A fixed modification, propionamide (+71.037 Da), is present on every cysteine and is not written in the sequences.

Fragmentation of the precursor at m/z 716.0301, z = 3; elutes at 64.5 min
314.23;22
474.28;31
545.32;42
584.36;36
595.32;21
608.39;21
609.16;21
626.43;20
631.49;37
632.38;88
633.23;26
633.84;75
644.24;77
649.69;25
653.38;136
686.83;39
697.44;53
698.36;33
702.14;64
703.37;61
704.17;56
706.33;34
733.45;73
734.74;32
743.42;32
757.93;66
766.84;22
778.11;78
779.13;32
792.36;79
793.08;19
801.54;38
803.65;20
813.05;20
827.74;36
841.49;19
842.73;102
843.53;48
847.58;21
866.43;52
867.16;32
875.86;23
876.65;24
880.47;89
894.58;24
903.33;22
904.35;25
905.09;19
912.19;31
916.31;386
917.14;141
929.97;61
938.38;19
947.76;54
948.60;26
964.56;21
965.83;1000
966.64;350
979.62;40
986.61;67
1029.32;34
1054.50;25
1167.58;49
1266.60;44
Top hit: GLPAGPGAACGMIVFTSADAIR 90%
Modifications: only the fixed ones
Molecular formula: C93H152N26O28S2
Monoisotopic mass: 2145.0711 Da
Intensity explained: 20%
Bonds covered: 11 of 21
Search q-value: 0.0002
Neutral mass: 2145.068 Da
Residues whose order the peaks leave open: G1-C10, G11-M12
Interpreted peaks:
ion	m/z
y4	474.28
y5	545.32
b13++	584.36
y6	632.38
y6 iso1	633.23
b14++	633.84
y7	733.45
b16++	757.93
b17++	801.54
b10	866.43
y8	880.47
b19++	894.58
b20++	929.97
b21++	986.61
b12	1054.50
b13	1167.58
b14	1266.60

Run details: The sample: run type: fraction series; organism: Methanosaeta and Candidatus Velamenicoccus archaeovorus (enrichment culture); material: cells; medium: methanogenic medium with limonene as carbon source; extract: 10 000 S pellet (10kS cells); fraction: gel slice 02. Proteins were proteolysed with trypsin. These are CID spectra acquired on LTQ Orbitrap Velos. Fragments were measured at unit resolution, so match them within 0.5 m/z.